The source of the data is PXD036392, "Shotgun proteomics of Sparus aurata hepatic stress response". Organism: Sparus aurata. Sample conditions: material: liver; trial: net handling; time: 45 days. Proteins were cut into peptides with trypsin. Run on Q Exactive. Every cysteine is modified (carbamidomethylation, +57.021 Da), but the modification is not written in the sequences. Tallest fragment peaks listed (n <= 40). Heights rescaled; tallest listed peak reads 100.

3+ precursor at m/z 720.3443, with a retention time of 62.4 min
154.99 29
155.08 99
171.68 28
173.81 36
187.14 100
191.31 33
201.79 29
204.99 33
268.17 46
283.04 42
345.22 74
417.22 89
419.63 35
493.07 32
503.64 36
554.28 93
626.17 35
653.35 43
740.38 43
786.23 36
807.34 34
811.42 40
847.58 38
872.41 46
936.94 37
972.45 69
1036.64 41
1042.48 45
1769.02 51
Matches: {"VVPGLYACGEAACASVHGANR": "90%"}
Modified residues: only the fixed ones; Formula: C90H143N29O29S2; Intensity explained: 29%; From protein: Succinate dehydrogenase [ubiquinone] flavoprotein subunit, mitochondrial (SDHA, A0A0F6MX15); Location: 430-450; Protein's organism: Sparus aurata
Fragment matches: 417.22: y4; 554.28: y5; 653.35: y6; 740.38: y7; 811.42: y8; 1042.48: y10; 268.17: PGL internal